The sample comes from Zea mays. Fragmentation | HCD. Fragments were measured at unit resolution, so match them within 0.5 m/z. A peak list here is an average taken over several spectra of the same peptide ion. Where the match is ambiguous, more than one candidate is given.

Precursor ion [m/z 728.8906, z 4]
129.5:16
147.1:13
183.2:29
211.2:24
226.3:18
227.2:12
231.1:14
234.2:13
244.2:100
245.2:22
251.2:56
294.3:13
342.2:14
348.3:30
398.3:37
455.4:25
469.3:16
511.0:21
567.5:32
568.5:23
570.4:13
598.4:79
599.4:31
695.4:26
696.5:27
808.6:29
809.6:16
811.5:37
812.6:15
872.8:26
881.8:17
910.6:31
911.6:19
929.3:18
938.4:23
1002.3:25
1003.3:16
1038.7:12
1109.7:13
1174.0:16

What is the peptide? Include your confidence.
LHFAEPITEAEVIHSSLQVDEPLIPK
Posterior probability: 99%
Could also be: none

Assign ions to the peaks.
147.1 -> y1, 244.2 -> y2, 567.5 -> y5, 696.5 -> y6, 811.5 -> y7, 910.6 -> y8, 1038.7 -> y9, 251.2 -> b2, 398.3 -> b3, 469.3 -> b4, 598.4 -> b5, 695.4 -> b6, 348.3 -> b6++, 808.6 -> b7, 455.4 -> b8++, 881.8 -> b16++, 1002.3 -> b18++, 1174.0 -> b21++, 226.3 -> y2-H2O, 872.8 -> b16-H2O++, 570.4 -> a5, 929.3 -> y17-H2O++ or b17-H2O++, 938.4 -> y17++ or b17++, 1109.7 -> y20++ or b10, 599.4 -> b5 13C, 809.6 -> b7 13C, 812.6 -> y7 13C, 911.6 -> y8 13C

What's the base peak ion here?
The signal at m/z 244.2 corresponds to y2, namely the last 2 residues (PK), charge 1+.

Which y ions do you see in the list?
y1, y2, y5, y6, y7, y8 and y9.